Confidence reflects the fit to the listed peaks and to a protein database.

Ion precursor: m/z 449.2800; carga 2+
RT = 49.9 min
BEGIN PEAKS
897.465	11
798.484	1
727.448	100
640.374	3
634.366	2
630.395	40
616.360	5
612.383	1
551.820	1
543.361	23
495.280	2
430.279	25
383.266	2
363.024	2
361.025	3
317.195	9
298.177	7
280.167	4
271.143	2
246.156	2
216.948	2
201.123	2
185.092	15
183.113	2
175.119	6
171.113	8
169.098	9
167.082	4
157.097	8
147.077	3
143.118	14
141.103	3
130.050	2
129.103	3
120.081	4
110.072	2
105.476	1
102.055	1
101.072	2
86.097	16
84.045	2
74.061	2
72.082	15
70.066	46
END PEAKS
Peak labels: y1 +R (175.119), y2 +A (246.156), y3 +A (317.195), y4 +I (430.279), y5 +I (543.361), y6 +S (630.395), y7 +P (727.448), y8 +A (798.484), b2 +VA (171.113), y6-H2O (612.383), a2 (143.118), internal AP-CO (141.103), internal PS-CO (157.097), internal PS-H2O (167.082), internal AP (169.098), internal SI-H2O (183.113), internal PS (185.092), internal SI (201.123), internal PSI-H2O (280.167), internal PSI (298.177), imm. P (70.066), imm. V (72.082), imm. L/I (86.097)
Sequence: VAPSIIAAR
How sure: very high
Modifications: none; Elemental formula: C40H72N12O11; Matched intensity: 86%; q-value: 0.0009; Protein match: Nuclear envelope phosphatase-regulatory subunit 1 (CNEP1R1, Q8N9A8); Location: 90-98; Organism: Homo sapiens; Order taken from the database: none

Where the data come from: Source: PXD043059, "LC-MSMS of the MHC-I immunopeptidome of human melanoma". Sampled organism(s): Homo sapiens. Conditions of this sample: extract: MHC class I immunoprecipitated peptides. The samples were not digested with a protease. Measured on orbitrap.